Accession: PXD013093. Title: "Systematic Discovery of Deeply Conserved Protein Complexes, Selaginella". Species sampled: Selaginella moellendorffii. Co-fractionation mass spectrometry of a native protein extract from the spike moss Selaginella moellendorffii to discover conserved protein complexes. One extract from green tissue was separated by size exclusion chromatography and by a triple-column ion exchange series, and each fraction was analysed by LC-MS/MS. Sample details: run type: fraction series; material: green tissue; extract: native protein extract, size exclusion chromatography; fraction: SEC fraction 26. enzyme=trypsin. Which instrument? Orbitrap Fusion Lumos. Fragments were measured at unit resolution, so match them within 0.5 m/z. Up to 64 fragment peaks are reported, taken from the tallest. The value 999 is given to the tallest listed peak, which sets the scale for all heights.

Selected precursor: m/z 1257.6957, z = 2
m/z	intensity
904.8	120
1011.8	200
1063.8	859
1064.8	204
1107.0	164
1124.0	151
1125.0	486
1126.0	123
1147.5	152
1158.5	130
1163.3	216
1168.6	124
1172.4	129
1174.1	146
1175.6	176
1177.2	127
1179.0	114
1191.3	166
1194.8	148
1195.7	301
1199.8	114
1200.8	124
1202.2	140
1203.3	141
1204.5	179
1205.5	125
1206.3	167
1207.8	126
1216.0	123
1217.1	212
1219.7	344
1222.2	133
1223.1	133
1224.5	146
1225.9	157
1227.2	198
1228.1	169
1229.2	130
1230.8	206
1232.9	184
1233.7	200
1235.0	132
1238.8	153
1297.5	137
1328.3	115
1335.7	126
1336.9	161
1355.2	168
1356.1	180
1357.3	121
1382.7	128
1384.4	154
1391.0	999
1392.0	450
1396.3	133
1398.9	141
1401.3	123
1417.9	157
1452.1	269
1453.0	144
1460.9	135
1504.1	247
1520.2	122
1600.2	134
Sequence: SGGLLGGIVSGLLPDDPPELNPVLGK (0.60); alternatively none of these (0.40)
Measured neutral mass: 2513.377 Da
Assignments: 1011.8 (b12) | 1063.8 (y10) | 1064.8 (y10 isotope) | 1125.0 (b13) | 1126.0 (b13 isotope) | 1179.0 (y11) | 1391.0 (y13) | 1392.0 (y13 isotope) | 1452.1 (b16) | 1453.0 (b16 isotope) | 1504.1 (y14)